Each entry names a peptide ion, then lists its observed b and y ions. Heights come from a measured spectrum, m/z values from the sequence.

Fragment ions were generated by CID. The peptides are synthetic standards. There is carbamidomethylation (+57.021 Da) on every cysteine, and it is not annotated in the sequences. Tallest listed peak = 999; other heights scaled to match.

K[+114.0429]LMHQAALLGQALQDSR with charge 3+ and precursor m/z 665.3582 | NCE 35
244.138=30 [b3^2] 253.122=10 [y4^2] 262.151=80 [y2] 309.664=10 [y5^2] 312.668=30 [b4^2] 356.229=40 [b2] 377.178=150 [y3] 409.212=20 [y7^2] 412.216=40 [b6^2] 437.723=40 [y8^2]
447.734=60 [b7^2] 487.270=50 [b3] 494.265=70 [y9^2] 504.276=300 [b8^2] 505.237=290 [y4] 550.807=120 [y10^2] 560.818=929 [b9^2] 586.325=20 [y11^2] 589.329=380 [b10^2] 618.321=390 [y5]
621.844=70 [y12^2] 624.329=40 [b4] 653.358=480 [b11^2] 685.873=10 [y13^2] 689.358=999 [y6] 745.419=639 [b13^2] 752.387=70 [b5] 754.402=40 [y14^2] 809.448=330 [b14^2] 817.416=160 [y7]
819.923=40 [y15^2] 823.424=20 [b6] 866.962=190 [b15^2] 874.438=410 [y8] 876.465=120 [y16^2] 894.461=50 [b7] 910.478=120 [b16^2] 987.522=60 [y9] 1007.545=60 [b8] 1100.606=10 [y10]
1120.630=20 [b9] 1177.651=20 [b10]

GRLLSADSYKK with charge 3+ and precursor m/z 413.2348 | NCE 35
138.108=18 [y2^2] 147.113=73 [y1] 214.130=54 [b2] 219.639=18 [y3^2] 263.155=890 [y4^2] 264.169=145 [b5^2] 275.208=109 [y2] 299.687=145 [b6^2] 320.669=563 [y5^2] 327.214=218 [b3]
356.187=418 [y6^2] 357.201=272 [b7^2] 399.703=490 [y7^2] 400.717=999 [b8^2] 438.271=291 [y3] 440.298=527 [b4] 456.245=91 [y8^2] 482.248=763 [b9^2] 512.787=400 [y9^2] 525.303=618 [y4]
527.330=944 [b5] 546.296=145 [b10^2] 590.838=36 [y10^2] 598.367=381 [b6] 640.330=708 [y5] 711.367=182 [y6] 713.394=472 [b7] 798.399=73 [y7] 800.426=54 [b8] 963.489=91 [b9]

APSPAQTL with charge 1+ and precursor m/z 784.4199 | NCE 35
256.129=10 [b3] 353.182=50 [b4] 361.208=40 [y3] 424.219=80 [b5] 432.245=10 [y4] 529.298=999 [y5] 552.278=280 [b6] 616.330=210 [y6] 653.325=240 [b7] 713.383=80 [y7]

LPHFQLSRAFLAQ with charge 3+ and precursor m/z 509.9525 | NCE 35
147.076=20 [y1] 218.114=30 [y2] 490.277=30 [b8^2] 495.271=50 [b4] 525.796=10 [b9^2] 599.330=90 [b10^2] 655.872=170 [b11^2] 659.357=20 [y11^2] 691.391=999 [b12^2]

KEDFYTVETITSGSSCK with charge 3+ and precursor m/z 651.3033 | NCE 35
258.145=10 [b2] 260.624=20 [b4^2] 307.143=40 [y2] 313.134=10 [y6^2] 363.658=70 [y7^2] 373.172=30 [b3] 394.175=210 [y3] 420.200=40 [y8^2] 442.213=60 [b7^2] 470.724=80 [y9^2]
481.208=210 [y4] 506.735=30 [b8^2] 520.240=160 [b4] 535.245=70 [y10^2] 538.229=669 [y5] 557.259=180 [b9^2] 584.779=100 [y11^2] 613.801=250 [b10^2] 625.261=410 [y6] 635.303=30 [y12^2]
664.324=160 [b11^2] 683.304=90 [b5] 707.840=120 [b12^2] 716.835=40 [y13^2] 726.309=999 [y7] 736.351=110 [b13^2] 779.867=240 [b14^2] 784.351=80 [b6] 823.383=50 [b15^2] 839.393=70 [y8]
847.883=30 [y15^2] 883.420=100 [b7] 903.399=120 [b16^2] 912.404=60 [y16^2] 940.440=50 [y9] 1012.462=70 [b8] 1069.483=70 [y10] 1113.510=90 [b9] 1226.594=50 [b10]

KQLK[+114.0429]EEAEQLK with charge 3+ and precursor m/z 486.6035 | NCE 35
147.113=60 [y1] 185.626=10 [b3^2] 194.631=20 [y3^2] 257.161=60 [b2] 259.153=110 [y4^2] 260.197=190 [y2] 294.671=50 [y5^2] 306.695=180 [b4^2] 359.193=80 [y6^2] 370.245=609 [b3]
371.216=420 [b5^2] 388.255=220 [y3] 423.714=30 [y7^2] 435.738=589 [b6^2] 471.256=619 [b7^2] 517.298=579 [y4] 535.777=280 [b8^2] 544.783=420 [y8^2] 588.335=999 [y5] 599.807=939 [b9^2]
601.325=330 [y9^2] 612.383=170 [b4] 656.349=310 [b10^2] 665.354=210 [y10^2] 717.378=380 [y6] 741.425=80 [b5] 846.420=190 [y7] 870.468=30 [b6] 941.505=20 [b7]

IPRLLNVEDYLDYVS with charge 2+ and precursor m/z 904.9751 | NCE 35
367.245=40 [b3] 368.182=20 [y3] 480.329=60 [b4] 593.413=80 [b5] 596.293=10 [y5] 607.332=30 [b10^2] 663.874=20 [b11^2] 707.456=60 [b6] 759.356=30 [y6] 802.920=549 [b13^2]
806.525=130 [b7] 848.433=40 [y14^2] 852.454=999 [b14^2] 935.567=100 [b8] 1003.425=20 [y8] 1050.594=150 [b9] 1213.658=150 [b10] 1216.537=10 [y10] 1326.742=180 [b11] 1329.621=40 [y11]
1441.769=150 [b12] 1442.705=80 [y12] 1604.832=50 [b13]

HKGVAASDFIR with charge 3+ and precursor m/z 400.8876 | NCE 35
175.119=193 [y1] 218.139=64 [y3^2] 247.148=193 [b5^2] 266.161=64 [b2] 275.653=64 [y4^2] 282.666=677 [b6^2] 288.203=354 [y2] 319.169=290 [y5^2] 326.182=226 [b7^2] 354.687=161 [y6^2]
383.696=870 [b8^2] 390.206=97 [y7^2] 422.251=193 [b4] 435.271=870 [y3] 457.230=161 [b9^2] 468.251=64 [y9^2] 493.288=387 [b5] 513.772=32 [b10^2] 532.298=32 [y10^2] 550.298=967 [y4]
564.325=354 [b6] 637.330=999 [y5] 651.357=64 [b7] 708.367=193 [y6]

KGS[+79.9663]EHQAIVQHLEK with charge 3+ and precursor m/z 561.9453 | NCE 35
186.124=55 [b2] 263.653=11 [y4^2] 276.155=55 [y2] 310.115=55 [b5^2] 327.682=22 [y5^2] 353.122=22 [b3] 374.145=461 [b6^2] 377.216=154 [y6^2] 389.239=99 [y3] 409.663=527 [b7^2]
433.758=132 [y7^2] 466.205=373 [b8^2] 469.277=176 [y8^2] 482.165=33 [b4] 515.740=110 [b9^2] 526.298=252 [y4] 533.306=395 [y9^2] 579.769=55 [b10^2] 601.836=198 [y10^2] 619.224=187 [b5]
648.298=143 [b11^2] 654.357=362 [y5] 666.357=176 [y11^2] 704.840=132 [b12^2] 747.282=44 [b6] 749.856=88 [y12^2] 753.425=999 [y6] 769.362=439 [b13^2] 778.367=165 [y13^2] 818.319=143 [b7]
866.509=439 [y7] 931.403=66 [b8] 937.547=362 [y8] 1030.472=22 [b9] 1065.605=22 [y9]

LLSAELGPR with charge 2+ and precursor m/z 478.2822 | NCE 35
227.175=240 [b2] 272.172=60 [y2] 314.207=40 [b3] 329.193=200 [y3] 365.198=30 [y7^2] 385.245=10 [b4] 421.740=20 [y8^2] 442.277=90 [y4] 514.287=50 [b5] 571.320=80 [y5]
627.371=120 [b6] 642.357=70 [y6] 684.393=40 [b7] 729.389=999 [y7] 842.473=20 [y8]